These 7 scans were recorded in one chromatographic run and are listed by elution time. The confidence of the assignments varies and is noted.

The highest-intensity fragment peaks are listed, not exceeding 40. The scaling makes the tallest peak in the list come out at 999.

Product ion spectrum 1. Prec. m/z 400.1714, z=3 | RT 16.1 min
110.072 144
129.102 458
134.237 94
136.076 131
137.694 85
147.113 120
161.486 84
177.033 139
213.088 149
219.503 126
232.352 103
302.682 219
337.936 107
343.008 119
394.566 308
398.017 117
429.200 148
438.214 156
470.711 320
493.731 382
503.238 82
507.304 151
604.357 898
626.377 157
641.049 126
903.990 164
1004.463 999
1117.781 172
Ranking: unidentified

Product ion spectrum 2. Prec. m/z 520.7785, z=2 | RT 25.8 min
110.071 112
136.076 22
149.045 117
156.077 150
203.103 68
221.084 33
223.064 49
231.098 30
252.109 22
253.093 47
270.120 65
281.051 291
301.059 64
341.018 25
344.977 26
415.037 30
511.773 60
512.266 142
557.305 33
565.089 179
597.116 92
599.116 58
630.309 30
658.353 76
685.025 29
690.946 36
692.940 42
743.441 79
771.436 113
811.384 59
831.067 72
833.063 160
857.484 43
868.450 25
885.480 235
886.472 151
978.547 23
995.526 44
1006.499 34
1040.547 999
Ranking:
#1 RLSAETINH: 0.85
What each peak is: 110.071 = immonium H, 156.077 = y1, 252.109 = y2-H2O, 253.093 = y2-NH3, 270.120 = y2, 511.773 = precursor-H2O(2+), 512.266 = precursor-NH3(2+), 557.305 = b5, 658.353 = b6, 743.441 = a7, 771.436 = b7, 857.484 = a8, 868.450 = b8-NH3, 885.480 = b8, 1040.547 = precursor

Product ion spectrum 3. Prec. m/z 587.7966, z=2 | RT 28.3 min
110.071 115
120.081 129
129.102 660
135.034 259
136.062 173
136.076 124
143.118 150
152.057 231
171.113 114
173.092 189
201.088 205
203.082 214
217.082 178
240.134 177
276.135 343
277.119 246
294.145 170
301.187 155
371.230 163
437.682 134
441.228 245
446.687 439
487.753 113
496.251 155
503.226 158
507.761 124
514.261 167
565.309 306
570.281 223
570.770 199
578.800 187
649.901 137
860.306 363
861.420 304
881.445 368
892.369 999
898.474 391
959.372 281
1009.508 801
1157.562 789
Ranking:
#1 KELGHSTQQF: 0.85
What each peak is: 110.071 = immonium H, 120.081 = immonium F, 240.134 = b2-H2O, 276.135 = y2-H2O, 277.119 = y2-NH3, 294.145 = y2, 371.230 = b3, 441.228 = b8(2+), 496.251 = b9-H2O(2+), 565.309 = b5, 881.445 = b8, 1009.508 = b9

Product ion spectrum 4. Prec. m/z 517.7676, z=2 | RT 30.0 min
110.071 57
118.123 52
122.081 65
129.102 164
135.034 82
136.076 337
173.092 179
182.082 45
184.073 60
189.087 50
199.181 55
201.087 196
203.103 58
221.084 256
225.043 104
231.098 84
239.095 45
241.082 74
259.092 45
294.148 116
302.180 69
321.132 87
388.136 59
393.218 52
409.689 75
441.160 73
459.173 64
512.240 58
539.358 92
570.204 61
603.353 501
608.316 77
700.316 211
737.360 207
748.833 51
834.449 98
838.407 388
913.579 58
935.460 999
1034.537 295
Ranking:
#1 VPTEQARAY: 0.98
What each peak is: 136.076 = immonium Y, 182.082 = y1, 608.316 = y5, 737.360 = y6, 838.407 = y7, 935.460 = y8

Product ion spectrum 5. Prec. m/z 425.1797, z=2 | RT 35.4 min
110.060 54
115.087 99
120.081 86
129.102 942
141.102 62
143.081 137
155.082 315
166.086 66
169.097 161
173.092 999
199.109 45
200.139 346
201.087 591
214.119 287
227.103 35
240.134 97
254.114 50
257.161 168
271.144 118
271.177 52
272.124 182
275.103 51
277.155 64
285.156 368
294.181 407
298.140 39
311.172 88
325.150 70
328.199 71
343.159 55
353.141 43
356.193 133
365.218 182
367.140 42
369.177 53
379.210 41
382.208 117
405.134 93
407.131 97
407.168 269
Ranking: no peptide assigned

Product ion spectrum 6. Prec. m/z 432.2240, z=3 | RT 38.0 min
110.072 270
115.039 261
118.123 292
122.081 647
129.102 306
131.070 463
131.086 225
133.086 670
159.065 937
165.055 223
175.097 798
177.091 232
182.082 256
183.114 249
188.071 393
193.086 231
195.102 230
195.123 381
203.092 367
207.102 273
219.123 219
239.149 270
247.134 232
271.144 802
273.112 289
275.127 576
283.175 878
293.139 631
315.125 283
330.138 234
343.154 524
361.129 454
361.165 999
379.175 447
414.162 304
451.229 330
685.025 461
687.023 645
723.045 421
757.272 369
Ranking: no confident match

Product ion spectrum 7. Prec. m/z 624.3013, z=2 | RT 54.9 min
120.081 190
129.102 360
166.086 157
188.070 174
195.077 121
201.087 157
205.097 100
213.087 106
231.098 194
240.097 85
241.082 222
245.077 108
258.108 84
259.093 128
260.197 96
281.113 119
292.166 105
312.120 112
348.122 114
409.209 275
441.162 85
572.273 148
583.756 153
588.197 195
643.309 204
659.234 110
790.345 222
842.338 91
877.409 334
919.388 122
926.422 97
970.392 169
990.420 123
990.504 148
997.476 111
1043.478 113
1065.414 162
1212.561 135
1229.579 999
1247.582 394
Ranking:
#1 QEIDEMNQKL: 0.85
What each peak is: 240.097 = b2-H2O, 241.082 = b2-NH3, 258.108 = b2, 260.197 = y2, 842.338 = b7-H2O, 877.409 = y7, 970.392 = b8-H2O, 990.504 = y8
Further peaks fit a co-eluting peptide: EEAEM[Oxidation]AYKDF (2+, m/z 624.76): 166.086 = y1, 259.093 = b2, 281.113 = y2, 409.209 = y3, 572.273 = y4, 643.309 = y5, 790.345 = y6, 919.388 = y7, 990.420 = y8

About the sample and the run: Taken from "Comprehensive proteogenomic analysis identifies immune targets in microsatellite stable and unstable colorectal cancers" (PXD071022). Sample organism: Homo sapiens. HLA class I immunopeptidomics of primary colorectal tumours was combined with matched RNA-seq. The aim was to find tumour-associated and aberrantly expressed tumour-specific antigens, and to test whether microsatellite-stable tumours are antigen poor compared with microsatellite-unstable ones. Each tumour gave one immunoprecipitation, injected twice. Sample details: material: primary tumor tissue (sigmoid colon); clinical group: colon adenocarcinoma; extract: HLA class I peptides (W6/32 immunoprecipitation). These are peptides measured without any protease digest. The instrument was Orbitrap Ascend.